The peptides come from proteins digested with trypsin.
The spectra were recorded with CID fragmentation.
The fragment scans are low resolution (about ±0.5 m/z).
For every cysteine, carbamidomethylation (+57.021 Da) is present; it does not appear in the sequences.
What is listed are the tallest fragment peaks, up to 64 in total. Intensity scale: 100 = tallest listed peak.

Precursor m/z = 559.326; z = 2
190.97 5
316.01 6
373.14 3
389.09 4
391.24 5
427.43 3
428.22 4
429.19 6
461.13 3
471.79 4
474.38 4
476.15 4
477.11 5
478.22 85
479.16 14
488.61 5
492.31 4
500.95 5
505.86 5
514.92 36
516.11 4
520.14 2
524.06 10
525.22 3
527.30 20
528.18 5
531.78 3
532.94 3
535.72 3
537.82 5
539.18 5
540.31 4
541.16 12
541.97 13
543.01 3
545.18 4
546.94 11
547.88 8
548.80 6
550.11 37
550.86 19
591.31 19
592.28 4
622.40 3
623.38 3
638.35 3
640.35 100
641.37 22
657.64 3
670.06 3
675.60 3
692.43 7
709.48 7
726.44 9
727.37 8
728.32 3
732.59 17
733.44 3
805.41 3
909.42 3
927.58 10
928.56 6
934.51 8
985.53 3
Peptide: LVSQVISSLTA, probability 99%
Molecular formula: C49H88N12O17; Monoisotopic mass: 1116.6390 Da; Cleavages seen: 5 of 10; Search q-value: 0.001; Neutral mass: 1116.637 Da; Termini: one end was not made by the enzyme
Fragment assignments:
190.97 5 unknown
316.01 6 unknown
373.14 3 y4-H2O
389.09 4 unknown
391.24 5 y4
427.43 3 unknown
428.22 4 b4
429.19 6 unknown
461.13 3 unknown
471.79 4 unknown
474.38 4 unknown
476.15 4 unknown
477.11 5 unknown
478.22 85 y5
479.16 14 y5 isotope
488.61 5 unknown
492.31 4 unknown
500.95 5 unknown
505.86 5 unknown
514.92 36 unknown
516.11 4 unknown
520.14 2 unknown
524.06 10 unknown
525.22 3 unknown
527.30 20 b5
528.18 5 b5 isotope
531.78 3 unknown
532.94 3 unknown
535.72 3 unknown
537.82 5 unknown
539.18 5 unknown
540.31 4 unknown
541.16 12 unknown
541.97 13 unknown
543.01 3 unknown
545.18 4 unknown
546.94 11 unknown
547.88 8 unknown
548.80 6 unknown
550.11 37 parent-H2O(2+)
550.86 19 unknown
591.31 19 y6
592.28 4 y6 isotope
622.40 3 b6-H2O
623.38 3 b6-NH3
638.35 3 unknown
640.35 100 b6
641.37 22 b6 isotope
657.64 3 unknown
670.06 3 unknown
675.60 3 unknown
692.43 7 unknown
709.48 7 b7-H2O
726.44 9 unknown
727.37 8 unknown
728.32 3 unknown
732.59 17 unknown
733.44 3 unknown
805.41 3 unknown
909.42 3 b9-H2O
927.58 10 b9
928.56 6 b9 isotope
934.51 8 unknown
985.53 3 unknown